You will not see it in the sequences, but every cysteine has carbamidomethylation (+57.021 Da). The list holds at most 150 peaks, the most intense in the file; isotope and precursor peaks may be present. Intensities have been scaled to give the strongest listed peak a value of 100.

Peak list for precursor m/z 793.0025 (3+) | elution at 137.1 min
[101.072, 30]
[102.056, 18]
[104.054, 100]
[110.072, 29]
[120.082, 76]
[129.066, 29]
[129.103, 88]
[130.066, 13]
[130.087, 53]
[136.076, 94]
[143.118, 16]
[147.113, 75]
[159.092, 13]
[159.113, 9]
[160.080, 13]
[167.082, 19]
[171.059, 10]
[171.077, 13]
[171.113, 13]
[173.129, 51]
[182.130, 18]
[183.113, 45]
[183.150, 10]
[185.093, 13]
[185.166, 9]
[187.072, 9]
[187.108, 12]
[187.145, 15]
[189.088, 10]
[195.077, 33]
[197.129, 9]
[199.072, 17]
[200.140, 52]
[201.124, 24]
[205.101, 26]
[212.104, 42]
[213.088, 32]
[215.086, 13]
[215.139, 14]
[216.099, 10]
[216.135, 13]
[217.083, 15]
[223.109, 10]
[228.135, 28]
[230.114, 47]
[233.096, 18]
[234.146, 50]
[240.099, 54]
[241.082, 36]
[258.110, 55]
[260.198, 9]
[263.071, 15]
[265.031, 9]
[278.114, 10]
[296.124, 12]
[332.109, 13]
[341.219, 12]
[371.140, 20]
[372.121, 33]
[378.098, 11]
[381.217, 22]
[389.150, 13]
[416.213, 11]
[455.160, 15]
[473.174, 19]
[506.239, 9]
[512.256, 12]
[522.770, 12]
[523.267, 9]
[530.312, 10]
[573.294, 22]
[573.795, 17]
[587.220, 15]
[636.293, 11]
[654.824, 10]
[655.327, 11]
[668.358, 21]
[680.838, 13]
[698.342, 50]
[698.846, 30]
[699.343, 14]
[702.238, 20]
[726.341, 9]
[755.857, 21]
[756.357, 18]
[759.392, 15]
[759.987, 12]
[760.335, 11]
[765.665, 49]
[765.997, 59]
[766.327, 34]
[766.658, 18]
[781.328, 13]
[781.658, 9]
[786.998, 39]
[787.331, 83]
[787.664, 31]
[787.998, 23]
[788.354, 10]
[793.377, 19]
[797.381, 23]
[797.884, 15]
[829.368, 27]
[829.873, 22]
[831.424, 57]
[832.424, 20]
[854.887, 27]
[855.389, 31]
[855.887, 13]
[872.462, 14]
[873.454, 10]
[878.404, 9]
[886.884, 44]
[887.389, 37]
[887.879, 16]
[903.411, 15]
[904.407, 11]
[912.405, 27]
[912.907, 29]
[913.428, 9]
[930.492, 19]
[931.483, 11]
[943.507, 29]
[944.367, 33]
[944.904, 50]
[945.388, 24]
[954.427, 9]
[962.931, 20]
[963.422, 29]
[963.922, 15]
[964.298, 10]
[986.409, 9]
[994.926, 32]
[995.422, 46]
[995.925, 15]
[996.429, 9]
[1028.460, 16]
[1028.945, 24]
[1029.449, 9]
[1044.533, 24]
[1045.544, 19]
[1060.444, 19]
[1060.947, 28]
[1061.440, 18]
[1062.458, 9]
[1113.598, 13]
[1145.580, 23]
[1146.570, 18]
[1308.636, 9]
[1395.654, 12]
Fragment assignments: y1 147.113; y2 234.146; y3 381.217; y4 512.256; y5 668.358; y6 831.424; y6^2 416.213; y7 930.492; y8 1044.533; y8^2 522.770; y9 1145.580; y9^2 573.294; y10 1308.636; y10^2 654.824; y11^2 698.342; y12^2 755.857; y13^2 829.368; y14^2 886.884; y16^2 994.926; y17^2 1060.444; b2 258.110; b3 389.150; y1-18 129.103; y1-17 130.087; y2-18 216.135; y14-64^2 854.887; y16-64^2 962.931; y16-17^2 986.409; b2-18 240.099; b2-17 241.082; b3-18 371.140; b3-17 372.121; b4-17 473.174; b5-18 587.220; b6-18 702.238; b8-18 964.298; a1 101.072; a2 230.114; precursor-18^3 786.998; precursor-17^3 787.331; internal TD-28 189.088; internal TD-18 199.072; internal MT-28 205.101; internal MT-18 215.086; internal TN 216.099; internal TD 217.083; internal MT 233.096; internal DM(+15.99) 263.071; internal TDD 332.109; internal DDM(+15.99) 378.098; immonium E 102.056; immonium M 104.054; immonium F 120.082; immonium Y 136.076; y8^2+i 523.267; y9^2+i 573.795; y10^2+i 655.327; y11^2+i 698.846; y11^2+2i 699.343; y12^2+i 756.357; precursor-17^3+i 787.664; precursor-17^3+2i 787.998; y13^2+i 829.873; y6+i 832.424; y14-64^2+i 855.389; y14-64^2+2i 855.887; y14^2+i 887.389; y16^2+i 995.422; y16^2+2i 995.925; y16^2+3i 996.429; y8+i 1045.544; y17^2+i 1060.947; y17^2+2i 1061.440
First choice: QEMTDDM(+15.99)DSYTNVYRMFSK
Confidence: almost certain
Mods: oxidation on M7 | Theoretical neutral mass: 2375.9708 Da | Share of listed intensity explained: 59% | Backbone bonds with an ion: 16 of 18 | Source protein: Glycine N-acyltransferase-like protein 1 (GLYATL1, Q969I3) | Organism: Homo sapiens | Observed mass: 2375.986 Da | Residues whose order the peaks leave open: Q1-E2, T4-D5

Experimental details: Organism: Homo sapiens. Sample conditions: method: Q Exactive, LC-MS/MS. The digesting enzyme was trypsin. Fragmentation by HCD.